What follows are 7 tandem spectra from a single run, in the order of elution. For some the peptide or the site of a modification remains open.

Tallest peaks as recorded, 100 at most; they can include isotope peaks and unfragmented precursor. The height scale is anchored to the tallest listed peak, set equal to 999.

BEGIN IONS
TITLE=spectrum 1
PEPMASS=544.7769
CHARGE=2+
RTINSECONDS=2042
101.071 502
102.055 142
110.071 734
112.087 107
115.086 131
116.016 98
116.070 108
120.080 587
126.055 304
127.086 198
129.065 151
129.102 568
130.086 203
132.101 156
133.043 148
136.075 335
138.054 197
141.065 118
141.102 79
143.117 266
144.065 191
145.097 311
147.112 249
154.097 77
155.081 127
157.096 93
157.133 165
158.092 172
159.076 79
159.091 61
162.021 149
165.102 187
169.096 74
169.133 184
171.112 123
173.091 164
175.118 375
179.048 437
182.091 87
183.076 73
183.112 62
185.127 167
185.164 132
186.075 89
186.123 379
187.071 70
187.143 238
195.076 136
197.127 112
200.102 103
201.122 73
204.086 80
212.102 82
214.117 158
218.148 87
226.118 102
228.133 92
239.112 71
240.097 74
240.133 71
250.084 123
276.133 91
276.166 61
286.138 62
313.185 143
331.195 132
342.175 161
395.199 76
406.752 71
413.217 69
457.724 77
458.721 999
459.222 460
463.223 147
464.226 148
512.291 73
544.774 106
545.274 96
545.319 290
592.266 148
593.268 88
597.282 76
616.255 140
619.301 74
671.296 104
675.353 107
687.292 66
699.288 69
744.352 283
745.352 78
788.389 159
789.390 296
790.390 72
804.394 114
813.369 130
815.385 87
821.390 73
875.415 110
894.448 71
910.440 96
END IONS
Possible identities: unidentified
Measured neutral mass: 1087.539 Da

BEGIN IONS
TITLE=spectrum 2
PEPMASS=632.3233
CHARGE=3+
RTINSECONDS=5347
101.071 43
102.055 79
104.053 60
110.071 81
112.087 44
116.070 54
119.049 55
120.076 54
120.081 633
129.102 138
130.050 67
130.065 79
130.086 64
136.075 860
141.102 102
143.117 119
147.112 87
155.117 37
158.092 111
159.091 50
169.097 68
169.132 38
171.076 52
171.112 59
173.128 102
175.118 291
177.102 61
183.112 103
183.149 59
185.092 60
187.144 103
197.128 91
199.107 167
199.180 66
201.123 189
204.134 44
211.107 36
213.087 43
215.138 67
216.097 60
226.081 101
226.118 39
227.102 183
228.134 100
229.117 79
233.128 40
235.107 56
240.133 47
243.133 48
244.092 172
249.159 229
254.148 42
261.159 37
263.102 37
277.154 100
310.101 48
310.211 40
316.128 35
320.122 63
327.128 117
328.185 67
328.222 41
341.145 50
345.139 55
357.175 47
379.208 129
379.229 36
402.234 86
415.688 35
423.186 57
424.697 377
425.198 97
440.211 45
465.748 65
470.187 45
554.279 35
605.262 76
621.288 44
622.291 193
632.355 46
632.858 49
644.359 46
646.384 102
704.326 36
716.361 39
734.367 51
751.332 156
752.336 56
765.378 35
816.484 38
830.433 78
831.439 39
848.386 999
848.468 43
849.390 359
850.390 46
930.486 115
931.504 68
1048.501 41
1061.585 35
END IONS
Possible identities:
1. YLNETLITVPENEGFR (very strong)
Elemental formula: C85H131N21O28; Error: +0.4 ppm; Intensity explained: 70%; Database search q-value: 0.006; Protein: Bm7898 (Bm7898, A0A0H5SD62); Measured neutral mass: 1893.948 Da
Peak identities: y7+ at 848.386, Imm-Y at 136.075, Imm-F at 120.081, y7++ at 424.697, y7+ 13C at 849.390, y1+ at 175.118, a2+ at 249.159, y5+ at 622.291, int(TV) at 201.123, int(PE) at 227.102, int(NE) at 244.092, int(PE-CO) at 199.107, y6+ at 751.332, y3+ at 379.208, int(NET-H2O) at 327.128, b8-H2O+ at 930.486, y1-NH3+ at 158.092, int(TL-CO) at 187.144, int(TV-H2O) at 183.112, int(TV-CO) at 173.128, int(NE-H2O) at 226.081, int(LN) at 228.134, b2+ at 277.154, y7++ 13C at 425.198, int(VP) at 197.128, Imm-E at 102.055, b7-NH3+ at 830.433, y5-NH3+ at 605.262, int(TL) at 215.138, int(NE-CO) at 216.097, y6+ 13C at 752.336, int(NET) at 345.139, b6+ at 734.367, int(PEN) at 341.145, int(LNE) at 357.175, y7+ 13C2 at 850.390, int(VPEN) at 440.211, int(PENE) at 470.187, Imm-R-NH3 at 112.087, b5+ at 621.288, y9+ at 1048.501, int(TLI) at 328.222, int(TLI-H2O) at 310.211, b7-NH3+ 13C at 831.439, b6-H2O+ at 716.361, int(VP-CO) at 169.132, y7-H2O++ at 415.688

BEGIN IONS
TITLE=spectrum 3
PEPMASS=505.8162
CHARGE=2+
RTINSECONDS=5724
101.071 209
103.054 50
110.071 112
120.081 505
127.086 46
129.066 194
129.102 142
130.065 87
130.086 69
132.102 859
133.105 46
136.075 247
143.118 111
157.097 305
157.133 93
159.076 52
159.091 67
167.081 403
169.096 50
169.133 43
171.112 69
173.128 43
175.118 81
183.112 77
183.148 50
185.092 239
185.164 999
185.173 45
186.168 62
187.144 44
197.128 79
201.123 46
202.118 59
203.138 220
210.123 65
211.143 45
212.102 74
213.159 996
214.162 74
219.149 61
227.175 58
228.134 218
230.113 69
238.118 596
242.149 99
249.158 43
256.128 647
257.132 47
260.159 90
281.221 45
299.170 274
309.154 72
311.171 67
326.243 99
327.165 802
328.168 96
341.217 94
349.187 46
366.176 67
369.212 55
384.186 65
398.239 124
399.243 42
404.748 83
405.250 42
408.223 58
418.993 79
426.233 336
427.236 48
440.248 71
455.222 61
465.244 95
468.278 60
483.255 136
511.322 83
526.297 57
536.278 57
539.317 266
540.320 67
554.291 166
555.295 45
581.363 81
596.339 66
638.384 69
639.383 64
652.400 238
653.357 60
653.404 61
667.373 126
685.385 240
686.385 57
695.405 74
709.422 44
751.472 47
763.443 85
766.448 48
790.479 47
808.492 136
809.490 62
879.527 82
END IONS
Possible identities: unidentified
Measured neutral mass: 1009.618 Da

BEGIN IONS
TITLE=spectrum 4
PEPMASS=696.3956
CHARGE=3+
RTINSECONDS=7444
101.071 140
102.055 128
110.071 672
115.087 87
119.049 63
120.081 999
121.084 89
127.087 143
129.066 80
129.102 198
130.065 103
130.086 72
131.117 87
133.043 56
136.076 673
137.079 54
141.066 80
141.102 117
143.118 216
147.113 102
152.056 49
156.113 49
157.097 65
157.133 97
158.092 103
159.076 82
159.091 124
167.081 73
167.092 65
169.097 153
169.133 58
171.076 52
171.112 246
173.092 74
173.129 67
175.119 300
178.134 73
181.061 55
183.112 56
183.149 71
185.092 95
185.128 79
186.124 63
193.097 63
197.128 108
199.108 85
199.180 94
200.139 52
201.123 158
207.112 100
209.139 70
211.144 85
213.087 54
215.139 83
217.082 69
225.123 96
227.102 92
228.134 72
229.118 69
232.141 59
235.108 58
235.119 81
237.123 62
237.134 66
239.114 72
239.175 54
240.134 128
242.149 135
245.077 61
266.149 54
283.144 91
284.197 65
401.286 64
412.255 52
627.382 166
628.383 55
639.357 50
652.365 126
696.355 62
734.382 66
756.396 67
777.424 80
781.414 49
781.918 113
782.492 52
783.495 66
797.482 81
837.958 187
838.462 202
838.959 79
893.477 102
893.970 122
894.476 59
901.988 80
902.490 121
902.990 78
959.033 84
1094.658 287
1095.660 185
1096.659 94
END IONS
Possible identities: no reliable match
Measured neutral mass: 2086.165 Da
Seems to contain ions of: VAIQLNDTHPSIGIPELIR (3+), giving b2+ at 171.112, y1+ at 175.119, b3+ at 284.197, y3+ at 401.286, b4+ at 412.255, y5+ at 627.382, y10+ at 1094.658

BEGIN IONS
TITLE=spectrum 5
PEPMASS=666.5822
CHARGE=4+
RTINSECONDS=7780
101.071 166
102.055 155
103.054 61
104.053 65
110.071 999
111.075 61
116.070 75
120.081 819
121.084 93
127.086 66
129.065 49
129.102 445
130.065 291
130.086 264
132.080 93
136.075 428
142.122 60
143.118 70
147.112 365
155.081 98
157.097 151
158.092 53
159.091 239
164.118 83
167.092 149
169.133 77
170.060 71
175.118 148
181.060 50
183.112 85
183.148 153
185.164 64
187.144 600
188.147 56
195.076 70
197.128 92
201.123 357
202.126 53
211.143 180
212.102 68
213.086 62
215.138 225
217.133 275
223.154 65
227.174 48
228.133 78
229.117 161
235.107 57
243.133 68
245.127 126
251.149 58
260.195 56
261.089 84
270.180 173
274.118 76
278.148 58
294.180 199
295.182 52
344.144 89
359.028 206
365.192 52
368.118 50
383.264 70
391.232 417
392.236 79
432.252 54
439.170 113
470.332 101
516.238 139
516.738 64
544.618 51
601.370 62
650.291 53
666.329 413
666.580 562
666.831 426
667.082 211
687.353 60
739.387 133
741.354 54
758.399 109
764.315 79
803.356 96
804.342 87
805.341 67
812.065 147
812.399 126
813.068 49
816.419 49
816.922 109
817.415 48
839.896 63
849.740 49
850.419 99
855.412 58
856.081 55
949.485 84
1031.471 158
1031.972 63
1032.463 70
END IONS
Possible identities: no confident match
Measured neutral mass: 2662.300 Da

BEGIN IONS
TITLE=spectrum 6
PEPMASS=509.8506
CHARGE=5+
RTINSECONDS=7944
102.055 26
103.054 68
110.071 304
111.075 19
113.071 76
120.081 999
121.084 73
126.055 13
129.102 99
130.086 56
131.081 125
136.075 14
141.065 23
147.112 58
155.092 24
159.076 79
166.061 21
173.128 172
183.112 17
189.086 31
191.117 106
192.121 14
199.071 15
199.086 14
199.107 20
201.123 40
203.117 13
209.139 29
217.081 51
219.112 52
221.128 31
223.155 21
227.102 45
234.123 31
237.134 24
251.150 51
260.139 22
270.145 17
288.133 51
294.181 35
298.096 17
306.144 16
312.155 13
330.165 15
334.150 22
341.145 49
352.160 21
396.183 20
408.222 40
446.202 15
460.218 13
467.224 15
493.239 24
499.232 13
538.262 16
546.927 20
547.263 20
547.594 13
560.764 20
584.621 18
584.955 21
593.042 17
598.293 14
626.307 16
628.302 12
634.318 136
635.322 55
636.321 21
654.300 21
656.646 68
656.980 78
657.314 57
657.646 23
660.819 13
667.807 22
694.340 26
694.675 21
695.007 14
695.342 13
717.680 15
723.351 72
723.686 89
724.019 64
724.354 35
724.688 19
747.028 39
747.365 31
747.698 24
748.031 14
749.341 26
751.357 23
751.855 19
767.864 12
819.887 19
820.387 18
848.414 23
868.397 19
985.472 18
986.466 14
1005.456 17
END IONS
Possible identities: none found
Measured neutral mass: 2544.217 Da

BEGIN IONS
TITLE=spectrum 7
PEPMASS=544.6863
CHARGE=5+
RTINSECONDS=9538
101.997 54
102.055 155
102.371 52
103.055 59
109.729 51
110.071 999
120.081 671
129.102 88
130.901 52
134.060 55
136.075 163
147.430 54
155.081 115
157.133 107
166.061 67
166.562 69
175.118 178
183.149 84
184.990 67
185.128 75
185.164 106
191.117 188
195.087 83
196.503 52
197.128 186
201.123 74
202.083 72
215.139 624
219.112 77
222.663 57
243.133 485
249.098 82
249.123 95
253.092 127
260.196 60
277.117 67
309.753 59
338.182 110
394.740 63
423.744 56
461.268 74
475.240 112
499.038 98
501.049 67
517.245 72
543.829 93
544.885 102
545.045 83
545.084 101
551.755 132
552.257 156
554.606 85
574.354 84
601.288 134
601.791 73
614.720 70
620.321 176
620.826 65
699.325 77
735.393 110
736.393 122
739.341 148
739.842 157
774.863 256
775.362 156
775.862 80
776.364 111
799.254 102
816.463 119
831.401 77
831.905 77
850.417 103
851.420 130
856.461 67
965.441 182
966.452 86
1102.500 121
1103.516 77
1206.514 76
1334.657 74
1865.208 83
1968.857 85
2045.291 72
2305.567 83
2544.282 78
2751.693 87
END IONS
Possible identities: no confident match
Measured neutral mass: 2718.395 Da

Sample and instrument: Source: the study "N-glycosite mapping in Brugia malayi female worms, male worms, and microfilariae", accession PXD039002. Sample species: Brugia malayi. Sample details: material: microfilariae; time: microfilariae; treatment: PNGase F deglycosylation in 18O water; extract: total tryptic peptides (no enrichment). The proteins underwent trypsin digestion. Measured on Q Exactive (HCD).